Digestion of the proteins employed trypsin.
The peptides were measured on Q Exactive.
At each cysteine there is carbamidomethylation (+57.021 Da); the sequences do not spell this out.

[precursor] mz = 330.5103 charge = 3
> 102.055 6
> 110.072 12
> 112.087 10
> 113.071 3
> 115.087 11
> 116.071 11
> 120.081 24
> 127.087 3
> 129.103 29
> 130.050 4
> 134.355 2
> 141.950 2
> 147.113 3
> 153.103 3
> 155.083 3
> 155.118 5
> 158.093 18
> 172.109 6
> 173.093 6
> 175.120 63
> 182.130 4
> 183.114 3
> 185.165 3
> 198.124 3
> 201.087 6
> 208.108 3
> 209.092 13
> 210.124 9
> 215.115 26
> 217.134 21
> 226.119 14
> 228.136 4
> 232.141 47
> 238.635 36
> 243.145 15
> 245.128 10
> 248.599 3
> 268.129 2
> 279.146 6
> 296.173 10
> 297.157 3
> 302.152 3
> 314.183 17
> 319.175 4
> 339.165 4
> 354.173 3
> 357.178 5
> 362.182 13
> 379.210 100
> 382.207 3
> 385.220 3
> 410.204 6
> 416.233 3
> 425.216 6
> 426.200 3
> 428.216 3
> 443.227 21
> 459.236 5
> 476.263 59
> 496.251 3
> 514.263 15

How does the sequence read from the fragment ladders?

The precursor has m/z 330.5103 and charge 3+, which gives a neutral mass of 988.509 Da.

y series from the C-terminal end, starting value H2O + H+ (19.018):
y1 175.120: +156.102 = R
y2 232.141: +57.021 = G
y3 379.210: +147.069 = F
y4 476.263: +97.053 = P
Subtracting the last y ion from MH+: 513.25 = an unread stretch

b series, N-terminal end first, starting from the mass of a proton (1.007):
b2 243.145: +242.138 = perhaps E + L/I, or K + N (order unknown)
b3 314.183: +71.038 = A
b4 443.227: +129.044 = E
b5 514.263: +71.036 = A

Combined: [gap 242.138]AEAPFGR. These steps give only the mass of each gap.

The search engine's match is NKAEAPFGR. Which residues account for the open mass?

242.138 = NK (calculated 242.138)
The whole peptide comes to 988.509 Da, against 988.509 measured.

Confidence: 99%
Labelled peaks: 379.210 (y3+); 175.120 (y1+); 476.263 (y4+); 232.141 (y2+); 238.635 (y4++); 215.115 (y2-NH3+); 120.081 (Imm-F); 443.227 (b4+); 217.134 (PF-CO internal); 158.093 (y1-NH3+); 314.183 (b3+); 514.263 (b5+); 243.145 (b2+); 226.119 (b2-NH3+); 362.182 (y3-NH3+); 245.128 (PF internal); 112.087 (Imm-R-NH3); 296.173 (b3-H2O+); 102.055 (Imm-E); 425.216 (b4-H2O+); 173.093 (AE-CO internal); 201.087 (AE internal); 459.236 (y4-NH3+); 297.157 (b3-NH3+); 113.071 (b2-H2O++); 496.251 (b5-H2O+); 302.152 (PFG internal); 426.200 (b4-NH3+)